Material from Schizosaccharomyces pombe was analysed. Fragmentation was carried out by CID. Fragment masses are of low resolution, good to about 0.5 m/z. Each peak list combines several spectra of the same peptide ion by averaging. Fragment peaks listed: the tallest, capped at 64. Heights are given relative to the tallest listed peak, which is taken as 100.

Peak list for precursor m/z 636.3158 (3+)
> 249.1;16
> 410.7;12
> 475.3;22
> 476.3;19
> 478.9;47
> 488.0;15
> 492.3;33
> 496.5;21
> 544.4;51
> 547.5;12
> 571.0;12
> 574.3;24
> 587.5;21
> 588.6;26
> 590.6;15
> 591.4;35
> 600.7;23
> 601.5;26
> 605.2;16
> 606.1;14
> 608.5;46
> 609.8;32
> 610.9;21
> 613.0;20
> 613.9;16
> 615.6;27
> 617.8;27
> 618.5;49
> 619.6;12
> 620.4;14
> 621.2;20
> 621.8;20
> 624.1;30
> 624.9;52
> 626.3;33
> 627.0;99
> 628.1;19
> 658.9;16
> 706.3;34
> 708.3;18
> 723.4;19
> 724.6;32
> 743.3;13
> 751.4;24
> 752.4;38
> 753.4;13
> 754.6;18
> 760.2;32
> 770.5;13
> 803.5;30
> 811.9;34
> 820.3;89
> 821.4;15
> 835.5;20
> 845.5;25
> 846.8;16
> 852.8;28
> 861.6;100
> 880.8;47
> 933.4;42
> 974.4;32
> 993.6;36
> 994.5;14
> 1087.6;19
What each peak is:
m/z 410.7: y7^2
m/z 478.9: b9-H2O^2
m/z 488.0: b9^2
m/z 492.3: y4
m/z 544.4: b10^2
m/z 574.3: y10^2 or y5-NH3
m/z 591.4: y5
m/z 601.5: b11^2
m/z 624.1: y11^2
m/z 658.9: b12^2
m/z 706.3: y6
m/z 708.3: b13^2
m/z 743.3: b7-NH3
m/z 754.6: y13^2
m/z 760.2: b7
m/z 811.9: y14^2
m/z 820.3: y7
m/z 821.4: y7 13C
m/z 845.5: b15^2
m/z 861.6: y15^2
m/z 880.8: b16^2
m/z 933.4: y8
m/z 974.4: b9
m/z 1087.6: b10
Call: NAVDFNVTLINDVNC[Carbamidomethyl]AK, confident, 99%
Modified residues: carbamidomethylation on C15
Chemical formula: C81H131N23O28S
Monoisotopic mass: 1905.9255 Da
Bond coverage: 12 of 16
Source protein: Carbamoyl phosphate synthase arginine-specific large chain, mitochondrial (arg4, O94313)
Taxon: Schizosaccharomyces pombe
Order taken from the database: N1-A2, F5-N6, T8-L9, N14-C15